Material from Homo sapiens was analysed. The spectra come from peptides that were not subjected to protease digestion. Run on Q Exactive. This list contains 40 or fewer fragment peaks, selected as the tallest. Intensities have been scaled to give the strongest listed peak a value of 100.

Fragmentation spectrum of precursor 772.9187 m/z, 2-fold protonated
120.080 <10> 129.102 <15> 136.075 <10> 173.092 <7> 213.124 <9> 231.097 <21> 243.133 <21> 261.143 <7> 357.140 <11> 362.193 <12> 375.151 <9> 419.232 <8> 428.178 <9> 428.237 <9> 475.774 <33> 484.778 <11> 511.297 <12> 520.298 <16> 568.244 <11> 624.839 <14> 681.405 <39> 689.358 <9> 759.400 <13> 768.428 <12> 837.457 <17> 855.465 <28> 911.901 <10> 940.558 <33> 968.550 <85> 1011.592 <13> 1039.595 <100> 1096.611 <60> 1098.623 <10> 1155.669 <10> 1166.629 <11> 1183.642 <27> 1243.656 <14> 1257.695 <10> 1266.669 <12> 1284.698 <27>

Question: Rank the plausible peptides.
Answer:
#1 APRSVAVSSIAGSTEL | 0.99

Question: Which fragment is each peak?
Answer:
231.097  internal TE
243.133  y_2-H2O
261.143  y_2
362.193  y_3
375.151  internal GSTE
419.232  b_9-H2O²⁺
428.237  b_9²⁺
475.774  b_10-H2O²⁺
484.778  b_10²⁺
511.297  b_5
520.298  b_11²⁺
681.405  b_7
759.400  y_8-H2O
768.428  b_8
837.457  b_9-H2O
855.465  b_9
940.558  a_10
968.550  b_10
1011.592  a_11
1039.595  b_11
1096.611  b_12
1166.629  b_13-NH3
1183.642  b_13
1266.669  b_14-H2O
1284.698  b_14

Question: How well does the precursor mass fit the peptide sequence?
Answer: The theoretical value, m/z 772.9176, yields a relative error of +1.5 ppm.